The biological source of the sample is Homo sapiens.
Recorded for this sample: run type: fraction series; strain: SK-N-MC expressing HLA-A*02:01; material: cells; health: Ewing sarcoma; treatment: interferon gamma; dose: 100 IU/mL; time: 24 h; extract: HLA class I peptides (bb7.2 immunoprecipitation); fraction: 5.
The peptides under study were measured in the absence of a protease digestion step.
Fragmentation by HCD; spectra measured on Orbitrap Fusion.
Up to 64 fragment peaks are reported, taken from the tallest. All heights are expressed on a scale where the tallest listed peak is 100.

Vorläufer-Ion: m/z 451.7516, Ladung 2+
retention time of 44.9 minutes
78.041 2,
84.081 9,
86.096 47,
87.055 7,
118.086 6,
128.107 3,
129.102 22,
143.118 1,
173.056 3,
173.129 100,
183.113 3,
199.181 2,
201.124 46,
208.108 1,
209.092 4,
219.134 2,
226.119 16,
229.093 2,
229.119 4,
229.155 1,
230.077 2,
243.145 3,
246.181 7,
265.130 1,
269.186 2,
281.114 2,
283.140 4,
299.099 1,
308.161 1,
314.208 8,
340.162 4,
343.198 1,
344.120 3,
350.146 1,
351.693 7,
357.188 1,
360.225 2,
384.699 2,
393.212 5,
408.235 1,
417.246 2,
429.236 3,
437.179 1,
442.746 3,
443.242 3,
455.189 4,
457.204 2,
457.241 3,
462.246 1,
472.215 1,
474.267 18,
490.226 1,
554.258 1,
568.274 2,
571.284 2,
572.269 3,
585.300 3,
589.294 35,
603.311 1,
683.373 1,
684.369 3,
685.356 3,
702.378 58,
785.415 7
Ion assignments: 84.081: imm(K-NH3); 86.096: imm(L/I); 87.055: imm(N); 118.086: y1; 173.056: internal DG; 173.129: a2; 183.113: b2-H2O; 201.124: b2; 229.093: internal GGN; 229.119: internal LD; 229.155: y2-NH3; 230.077: internal DGG; 243.145: internal NK; 246.181: y2; 314.208: b3; 343.198: y3-NH3; 344.120: internal DGGN; 351.693: y7 2+; 357.188: internal GGNK; 360.225: y3; 384.699: b8-NH3 2+; 393.212: b8 2+; 408.235: y8 2+; 417.246: y4; 429.236: b4; 442.746: p-H2O 2+; 443.242: p-NH3 2+; 457.241: y5-NH3; 474.267: y5; 571.284: y6-H2O; 572.269: y6-NH3; 589.294: y6; 684.369: y7-H2O; 685.356: y7-NH3; 702.378: y7; 785.415: b8
Rank 1: SLLDGGNKV
Confidence in the match: 0.99
Alternatives: none
Formula: C38H67N11O14 | Calculated mass: 901.4869 Da | Explained intensity: 82% | From protein: Agrin (AGRN, O00468) | Protein positions: 84-92 | Taxon: Homo sapiens | Precursor neutral mass: 901.489 Da | Stretches of unproven order: none